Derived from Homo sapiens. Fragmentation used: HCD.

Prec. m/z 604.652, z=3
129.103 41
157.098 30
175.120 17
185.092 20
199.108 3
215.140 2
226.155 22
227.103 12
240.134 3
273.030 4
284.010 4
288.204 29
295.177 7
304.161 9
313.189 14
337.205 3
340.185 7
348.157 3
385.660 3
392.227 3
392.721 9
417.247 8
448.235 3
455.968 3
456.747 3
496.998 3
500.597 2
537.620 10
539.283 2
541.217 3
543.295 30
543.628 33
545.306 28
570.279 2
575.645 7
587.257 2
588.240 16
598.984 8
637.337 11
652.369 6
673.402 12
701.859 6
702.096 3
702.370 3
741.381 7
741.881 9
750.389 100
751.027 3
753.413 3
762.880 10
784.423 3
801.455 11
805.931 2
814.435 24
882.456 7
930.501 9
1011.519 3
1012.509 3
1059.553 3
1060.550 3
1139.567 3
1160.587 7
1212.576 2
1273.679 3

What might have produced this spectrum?
SPKPELTEEQKQEIR 0.99

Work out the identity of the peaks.
157.098 b3 2+, 175.120 y1, 185.092 b2, 199.108 int(PE-CO), 215.140 int(LT), 226.155 int(PK), 227.103 int(PE), 288.204 y2, 295.177 b3-H2O, 313.189 b3, 337.205 y5 2+, 340.185 int(PEL), 392.227 b4-H2O, 392.721 y6-NH3 2+, 417.247 y3, 456.747 y7-H2O 2+, 500.597 y12 3+, 539.283 b5, 543.295 y13 3+, 543.628 y13 3+ iso1, 545.306 y4, 570.279 b10 2+, 575.645 y14 3+, 598.984 prec-NH3 3+, 637.337 y10 2+, 652.369 b6, 673.402 y5, 701.859 y11 2+, 741.381 y12-H2O 2+, 741.881 y12-NH3 2+, 750.389 y12 2+, 753.413 b7, 762.880 b13 2+, 784.423 y6-NH3, 801.455 y6, 805.931 y13-NH3 2+, 814.435 y13 2+, 882.456 b8, 930.501 y7, 1011.519 b9, 1059.553 y8, 1060.550 y8 iso1, 1139.567 b10, 1160.587 y9, 1273.679 y10